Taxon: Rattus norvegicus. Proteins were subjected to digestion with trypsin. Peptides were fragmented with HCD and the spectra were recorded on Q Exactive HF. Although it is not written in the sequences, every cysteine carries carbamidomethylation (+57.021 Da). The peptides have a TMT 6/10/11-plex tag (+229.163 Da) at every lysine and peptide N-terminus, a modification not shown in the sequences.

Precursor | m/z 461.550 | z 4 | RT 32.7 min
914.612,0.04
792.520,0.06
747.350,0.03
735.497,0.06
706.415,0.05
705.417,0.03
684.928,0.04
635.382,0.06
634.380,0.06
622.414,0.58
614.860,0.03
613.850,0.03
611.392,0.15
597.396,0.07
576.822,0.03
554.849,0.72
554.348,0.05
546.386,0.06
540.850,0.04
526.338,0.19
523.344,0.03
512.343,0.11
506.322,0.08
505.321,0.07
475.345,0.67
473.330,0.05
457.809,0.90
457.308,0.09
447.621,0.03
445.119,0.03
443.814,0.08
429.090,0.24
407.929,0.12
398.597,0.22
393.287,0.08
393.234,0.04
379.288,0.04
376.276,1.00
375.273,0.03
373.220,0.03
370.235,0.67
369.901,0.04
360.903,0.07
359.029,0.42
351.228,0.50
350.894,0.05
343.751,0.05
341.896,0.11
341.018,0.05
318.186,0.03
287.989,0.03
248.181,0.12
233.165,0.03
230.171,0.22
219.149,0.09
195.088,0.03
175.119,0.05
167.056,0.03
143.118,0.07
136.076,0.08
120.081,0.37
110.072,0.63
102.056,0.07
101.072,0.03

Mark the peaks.
376.276: y1
475.345: y2
622.414: y3
735.497: y4
792.520: y5
343.751: b2++
393.287: b3++
914.612: b4
457.809: b4++
526.338: b5++
351.228: b5+++
554.849: b6++
370.235: b6+++
611.392: b7++
407.929: b7+++
684.928: b8++
195.088: HG internal
102.056: imm E
110.072: imm H
120.081: imm F
230.171: cleaved tag

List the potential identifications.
{"KVVEHGLFVK": "very strong, 99%"}

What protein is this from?
Ubiquitin carboxyl-terminal hydrolase 4 (Usp4, B2GUZ1), residues 120 to 129 (other genes whose proteins hold it: 1).

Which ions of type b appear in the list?
b2, b3, b4, b5, b6, b7 and b8.